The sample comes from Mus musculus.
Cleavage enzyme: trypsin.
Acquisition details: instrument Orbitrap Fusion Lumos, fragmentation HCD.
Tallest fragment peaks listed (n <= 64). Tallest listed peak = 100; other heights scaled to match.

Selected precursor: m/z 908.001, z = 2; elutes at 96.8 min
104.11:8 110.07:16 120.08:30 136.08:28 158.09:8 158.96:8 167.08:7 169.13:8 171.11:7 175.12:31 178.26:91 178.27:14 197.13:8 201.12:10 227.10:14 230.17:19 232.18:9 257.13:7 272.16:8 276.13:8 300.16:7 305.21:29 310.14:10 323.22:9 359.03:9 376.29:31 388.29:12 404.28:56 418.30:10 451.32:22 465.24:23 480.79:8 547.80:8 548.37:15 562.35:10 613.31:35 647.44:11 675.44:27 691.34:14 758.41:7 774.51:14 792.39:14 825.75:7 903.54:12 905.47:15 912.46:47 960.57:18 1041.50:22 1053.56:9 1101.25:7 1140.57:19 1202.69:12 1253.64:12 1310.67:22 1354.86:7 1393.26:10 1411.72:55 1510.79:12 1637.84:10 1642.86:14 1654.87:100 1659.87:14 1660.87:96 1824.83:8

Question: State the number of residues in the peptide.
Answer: Length: 13 residues.

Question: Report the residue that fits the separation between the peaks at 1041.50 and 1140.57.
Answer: Here the gap is 99.07, a match for valine (V) with its residue mass of 99.07.

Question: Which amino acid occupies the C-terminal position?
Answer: It is arginine (R).

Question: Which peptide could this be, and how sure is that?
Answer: {"(+304.21)-VTGLVEGLEYQFR": "99%"}

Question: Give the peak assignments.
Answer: 175.12 is y1, 613.31 is y4, 912.46 is y7, 1041.50 is y8, 1140.57 is y9, 1253.64 is y10, 1310.67 is y11, 1411.72 is y12, 404.28 is b1, 562.35 is b3, 675.44 is b4, 774.51 is b5, 903.54 is b6, 960.57 is b7, 1202.69 is b9, 158.09 is y1-NH3, 376.29 is a1, 647.44 is a4, 272.16 is internal TGL, 300.16 is internal EGL, 120.08 is imm F, 136.08 is imm Y, 305.21 is cleaved tag